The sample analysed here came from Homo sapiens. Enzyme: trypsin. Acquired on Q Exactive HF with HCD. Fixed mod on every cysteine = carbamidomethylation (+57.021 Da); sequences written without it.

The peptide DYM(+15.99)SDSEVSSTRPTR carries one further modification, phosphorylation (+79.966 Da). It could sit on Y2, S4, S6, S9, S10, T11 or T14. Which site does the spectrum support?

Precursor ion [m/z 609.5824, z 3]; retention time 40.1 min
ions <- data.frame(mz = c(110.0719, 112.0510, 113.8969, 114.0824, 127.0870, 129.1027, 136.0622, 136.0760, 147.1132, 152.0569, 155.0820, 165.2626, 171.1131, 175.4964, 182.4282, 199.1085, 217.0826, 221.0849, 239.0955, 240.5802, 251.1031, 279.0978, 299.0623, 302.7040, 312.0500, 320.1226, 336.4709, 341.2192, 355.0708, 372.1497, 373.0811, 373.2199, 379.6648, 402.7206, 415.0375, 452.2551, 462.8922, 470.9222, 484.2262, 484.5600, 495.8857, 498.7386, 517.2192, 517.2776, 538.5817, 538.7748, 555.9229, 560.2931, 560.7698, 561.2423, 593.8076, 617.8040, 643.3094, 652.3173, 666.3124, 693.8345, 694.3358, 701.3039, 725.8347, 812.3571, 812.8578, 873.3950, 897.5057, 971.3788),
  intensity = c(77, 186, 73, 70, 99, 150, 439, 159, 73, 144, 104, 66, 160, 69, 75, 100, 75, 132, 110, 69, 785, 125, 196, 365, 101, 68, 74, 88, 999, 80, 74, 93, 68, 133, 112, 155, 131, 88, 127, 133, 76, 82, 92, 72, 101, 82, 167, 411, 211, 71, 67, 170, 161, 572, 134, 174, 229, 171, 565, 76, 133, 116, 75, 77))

The ion evidence from b2 at 279.0978 and y12 2+ at 701.3039 matches a modified S4 and not a modification on Y2. The evidence from y10 2+ at 560.2931 and y11 2+ at 617.8040 fits S4 and not S6. What is seen for y8 2+ at 452.2551, y10 2+ at 560.2931 and y11 2+ at 617.8040 fits S4 and does not fit S9. Modification site S4, peptide DYM(+15.99)S(+79.97)DSEVSSTRPTR.

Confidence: confident
Matched peaks:
- y3, 373.2199
- y7 2+, 402.7206
- y8 2+, 452.2551
- y10 2+, 560.2931
- y11 2+, 617.8040
- y12 2+, 701.3039
- b2, 279.0978
- y12-H3PO4 2+, 652.3173
- y13-H3PO4 2+, 725.8347
- a2, 251.1031
- Y immonium, 136.0760